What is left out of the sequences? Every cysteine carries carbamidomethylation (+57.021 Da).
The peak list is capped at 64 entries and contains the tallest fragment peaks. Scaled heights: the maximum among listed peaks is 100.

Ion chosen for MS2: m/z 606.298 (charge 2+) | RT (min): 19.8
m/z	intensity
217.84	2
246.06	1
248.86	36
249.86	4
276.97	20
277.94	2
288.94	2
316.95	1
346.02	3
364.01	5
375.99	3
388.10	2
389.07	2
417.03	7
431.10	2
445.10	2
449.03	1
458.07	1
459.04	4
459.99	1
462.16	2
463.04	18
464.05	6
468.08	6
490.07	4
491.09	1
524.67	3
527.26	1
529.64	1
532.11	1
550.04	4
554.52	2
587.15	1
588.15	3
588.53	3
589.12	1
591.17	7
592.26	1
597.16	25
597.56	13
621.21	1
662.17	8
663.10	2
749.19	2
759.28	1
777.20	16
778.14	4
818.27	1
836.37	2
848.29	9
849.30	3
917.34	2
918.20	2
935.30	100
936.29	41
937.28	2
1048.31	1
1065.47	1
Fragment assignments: 217.84 [y2] | 248.86 [a2] | 276.97 [b2] | 346.02 [b3-H2O] | 364.01 [b3] | 375.99 [y4] | 389.07 [y8^2] | 417.03 [b4-H2O] | 445.10 [y5-H2O] | 459.04 [y10-H2O^2] | 463.04 [y5] | 464.05 [y5 isotope] | 468.08 [y10^2] | 524.67 [y11^2] | 550.04 [b5] | 591.17 [y6] | 592.26 [y6 isotope] | 597.16 [precursor-H2O^2] | 662.17 [y7] | 663.10 [y7 isotope] | 749.19 [b7] | 777.20 [y8] | 778.14 [y8 isotope] | 848.29 [y9] | 849.30 [y9 isotope] | 918.20 [y10-NH3] | 935.30 [y10] | 936.29 [y10 isotope]
Rank 1: YISADAQSSAAK
P(correct): 0.99
Close rivals: none close
Chemical formula: C51H82N14O20; Observed mass: 1210.581 Da

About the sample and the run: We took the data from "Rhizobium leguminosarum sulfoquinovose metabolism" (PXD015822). The sample under study is from Rhizobium cf. leguminosarum. The sample: material: whole cell lysate; treatment: sulfoquinovose. Protein cleavage by trypsin. The measurements used LTQ Orbitrap Elite as the mass spectrometer and CID for fragmentation. MS2 resolution: low (0.5 m/z tolerance).